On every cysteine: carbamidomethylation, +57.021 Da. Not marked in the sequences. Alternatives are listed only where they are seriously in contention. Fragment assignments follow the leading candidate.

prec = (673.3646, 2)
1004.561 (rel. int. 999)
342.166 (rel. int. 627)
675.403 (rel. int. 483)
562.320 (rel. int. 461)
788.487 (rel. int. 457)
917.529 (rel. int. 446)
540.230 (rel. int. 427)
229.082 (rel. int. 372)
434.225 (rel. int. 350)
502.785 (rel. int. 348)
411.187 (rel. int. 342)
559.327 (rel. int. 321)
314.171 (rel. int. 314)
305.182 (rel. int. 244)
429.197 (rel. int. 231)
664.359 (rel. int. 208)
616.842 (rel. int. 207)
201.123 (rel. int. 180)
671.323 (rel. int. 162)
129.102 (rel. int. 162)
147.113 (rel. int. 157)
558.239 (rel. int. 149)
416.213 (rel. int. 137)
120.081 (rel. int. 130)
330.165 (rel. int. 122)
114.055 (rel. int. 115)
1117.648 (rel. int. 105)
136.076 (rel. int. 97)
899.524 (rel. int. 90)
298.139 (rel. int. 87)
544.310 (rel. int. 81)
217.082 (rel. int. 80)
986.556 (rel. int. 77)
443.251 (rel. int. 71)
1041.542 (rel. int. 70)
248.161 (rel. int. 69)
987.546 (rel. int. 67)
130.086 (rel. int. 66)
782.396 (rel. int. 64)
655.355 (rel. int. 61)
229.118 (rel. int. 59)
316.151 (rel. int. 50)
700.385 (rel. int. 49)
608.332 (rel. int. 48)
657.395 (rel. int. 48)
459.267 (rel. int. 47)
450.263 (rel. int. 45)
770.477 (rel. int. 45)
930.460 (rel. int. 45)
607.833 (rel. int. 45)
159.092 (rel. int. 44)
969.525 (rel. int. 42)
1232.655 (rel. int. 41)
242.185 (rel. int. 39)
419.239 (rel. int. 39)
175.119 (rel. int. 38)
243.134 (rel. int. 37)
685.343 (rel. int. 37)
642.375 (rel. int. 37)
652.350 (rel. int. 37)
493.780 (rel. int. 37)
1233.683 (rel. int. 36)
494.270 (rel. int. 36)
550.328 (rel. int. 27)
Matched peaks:
ion	m/z
y1	147.113
y2	248.161
y3	305.182
y4	434.225
y5	562.320
y6	675.403
y7	788.487
y8	917.529
y8²⁺	459.267
y9	1004.561
y9²⁺	502.785
y10	1117.648
y10²⁺	559.327
y11²⁺	616.842
b1	114.055
b2	229.082
b3	342.166
b4	429.197
b5	558.239
b6	671.323
b9	1041.542
y1-H2O	129.102
y1-NH3	130.086
y4-H2O	416.213
y5-H2O	544.310
y6-H2O	657.395
y7-H2O	770.477
y8-H2O	899.524
y8-H2O²⁺	450.263
y9-H2O	986.556
y9-H2O²⁺	493.780
y9-NH3²⁺	494.270
y11-H2O²⁺	607.833
y11-NH3²⁺	608.332
b4-H2O	411.187
b5-H2O	540.230
a3	314.171
prec-H2O²⁺	664.359
internal LS	201.123
internal SE	217.082
internal DL	229.118
internal LK	242.185
internal EL	243.134
internal DLS-H2O	298.139
internal DLS	316.151
internal LSE	330.165
internal LSEL	443.251
Possible sequences:
1) [+42.0106]-ADLSELLKEGTK	confident, 99%
Modified residues: acetylation on the N-terminus | Calculated mass: 1344.7137 Da | Bond coverage: 11 of 11 | Species: Homo sapiens | Order not shown by the fragments: none

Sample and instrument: The biological material was derived from Homo sapiens. Fragmentation by HCD.